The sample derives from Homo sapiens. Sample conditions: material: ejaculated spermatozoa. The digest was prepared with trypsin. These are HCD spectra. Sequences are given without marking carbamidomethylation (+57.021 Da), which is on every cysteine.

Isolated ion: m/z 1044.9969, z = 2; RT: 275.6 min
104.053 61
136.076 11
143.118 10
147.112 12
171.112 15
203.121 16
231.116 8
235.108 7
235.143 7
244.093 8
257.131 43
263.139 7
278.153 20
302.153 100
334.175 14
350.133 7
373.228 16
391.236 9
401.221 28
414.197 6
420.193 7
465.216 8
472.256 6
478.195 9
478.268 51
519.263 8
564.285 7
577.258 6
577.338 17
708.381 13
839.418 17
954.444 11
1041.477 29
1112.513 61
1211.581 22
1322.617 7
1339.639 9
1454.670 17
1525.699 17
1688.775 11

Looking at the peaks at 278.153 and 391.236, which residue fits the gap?
Peak-to-peak difference 113.083; matches leucine or isoleucine (L/I), residue mass 113.084.

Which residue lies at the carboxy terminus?
Lysine [K].

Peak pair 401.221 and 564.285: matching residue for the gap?
A residue mass of 163.063, that of tyrosine (Y), matches the observed gap of 163.064.

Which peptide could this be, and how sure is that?
GLMVYAN(deam)QVASDMMVSLMK
Confidence: 0.98
Alternative assignments: none

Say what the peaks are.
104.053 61 Imm-M
136.076 11 Imm-Y
143.118 10 a2
147.112 12 y1
171.112 15 b2
203.121 16 int(MV-CO)
231.116 8 int(MV)
235.108 7 int(YA)
235.143 7 int(VY-CO)
244.093 8 int(N(deam)Q)
257.131 43 unassigned
263.139 7 int(VY)
278.153 20 y2
302.153 100 b3
334.175 14 int(VYA)
350.133 7 int(YAN(deam))
373.228 16 y3-H2O
391.236 9 y3
401.221 28 b4
414.197 6 int(AN(deam)QV)
420.193 7 unassigned
465.216 8 int(MVYA)
472.256 6 unassigned
478.195 9 int(YAN(deam)Q)
478.268 51 y4
519.263 8 unassigned
564.285 7 b5
577.258 6 unassigned
577.338 17 y5
708.381 13 y6
839.418 17 y7
954.444 11 y8
1041.477 29 y9
1112.513 61 y10
1211.581 22 y11
1322.617 7 y12-NH3
1339.639 9 y12
1454.670 17 y13
1525.699 17 y14
1688.775 11 y15